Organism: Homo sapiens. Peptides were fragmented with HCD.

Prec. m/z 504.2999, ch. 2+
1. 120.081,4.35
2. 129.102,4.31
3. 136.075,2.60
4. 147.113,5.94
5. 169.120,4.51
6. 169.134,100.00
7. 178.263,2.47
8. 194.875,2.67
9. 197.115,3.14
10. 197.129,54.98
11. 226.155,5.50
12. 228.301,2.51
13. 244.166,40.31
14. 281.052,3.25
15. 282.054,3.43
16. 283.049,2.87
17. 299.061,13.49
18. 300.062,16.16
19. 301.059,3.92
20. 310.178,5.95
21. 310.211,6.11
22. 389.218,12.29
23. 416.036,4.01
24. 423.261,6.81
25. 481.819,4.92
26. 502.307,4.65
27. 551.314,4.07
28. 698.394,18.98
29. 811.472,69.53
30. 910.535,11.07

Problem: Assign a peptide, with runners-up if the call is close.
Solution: PVLFQLYK
Confidence: 99%

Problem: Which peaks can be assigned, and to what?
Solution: 147.113 y_1, 310.178 y_2, 423.261 y_3, 551.314 y_4, 698.394 y_5, 811.472 y_6, 910.535 y_7, 197.129 b_2, 310.211 b_3, 129.102 y_1-H2O, 169.134 a_2, 389.218 internal LFQ, 120.081 imm. F, 136.075 imm. Y